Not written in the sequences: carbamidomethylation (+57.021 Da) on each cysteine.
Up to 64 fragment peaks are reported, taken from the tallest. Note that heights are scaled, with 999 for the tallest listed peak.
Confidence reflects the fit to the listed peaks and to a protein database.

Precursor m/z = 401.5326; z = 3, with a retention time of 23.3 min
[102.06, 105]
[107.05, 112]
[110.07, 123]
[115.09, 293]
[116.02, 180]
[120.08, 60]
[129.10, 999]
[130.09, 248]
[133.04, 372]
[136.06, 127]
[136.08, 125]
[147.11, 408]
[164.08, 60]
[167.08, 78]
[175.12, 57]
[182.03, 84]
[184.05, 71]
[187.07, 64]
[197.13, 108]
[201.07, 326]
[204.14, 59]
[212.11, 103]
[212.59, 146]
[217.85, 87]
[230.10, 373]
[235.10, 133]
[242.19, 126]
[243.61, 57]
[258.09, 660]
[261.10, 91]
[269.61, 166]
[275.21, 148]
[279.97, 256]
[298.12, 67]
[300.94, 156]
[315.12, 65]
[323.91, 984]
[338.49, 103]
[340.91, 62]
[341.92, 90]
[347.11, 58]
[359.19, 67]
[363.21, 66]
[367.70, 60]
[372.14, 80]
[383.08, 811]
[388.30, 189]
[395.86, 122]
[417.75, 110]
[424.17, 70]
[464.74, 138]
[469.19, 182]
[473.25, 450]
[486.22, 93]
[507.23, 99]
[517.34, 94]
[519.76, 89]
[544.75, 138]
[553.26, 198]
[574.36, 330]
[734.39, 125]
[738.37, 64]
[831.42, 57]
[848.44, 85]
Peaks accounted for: 147.11: y1 +K; 275.21: y2 +K; 388.30: y3 +L; 517.34: y4 +E; 574.36: y5 +G; 734.39: y6 +C; 367.70: y6^2; 848.44: y7 +N; 473.25: y8^2 +P; 258.09: b2 +PC; 469.19: b4 +PN; 129.10: y1-H2O; 130.09: y1-NH3; 359.19: y6-NH3^2; 831.42: y7-NH3; 464.74: y8-NH3^2; 544.75: y9-NH3^2; 230.10: a2; 395.86: precursor-NH3^3; 347.11: internal CGE; 372.14: internal CPN; 102.06: imm. E; 133.04: imm. C(cam)
Candidates:
#1 PCPNCGELKK, 99%
Monoisotopic mass: 1201.5584 Da; Mass error: +14.6 ppm; Explained intensity: 47%; Bonds covered: 8 of 9; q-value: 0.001; Termini: one end was not made by the enzyme; Order not shown by the fragments: P1-C2

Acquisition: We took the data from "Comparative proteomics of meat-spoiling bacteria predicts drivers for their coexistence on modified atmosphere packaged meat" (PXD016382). Sample details: material: bacterial cells; medium: meat simulation medium; time: exponential growth phase. Proteolysis was carried out with trypsin. Precursors were fragmented using HCD; instrument: Q Exactive HF-X.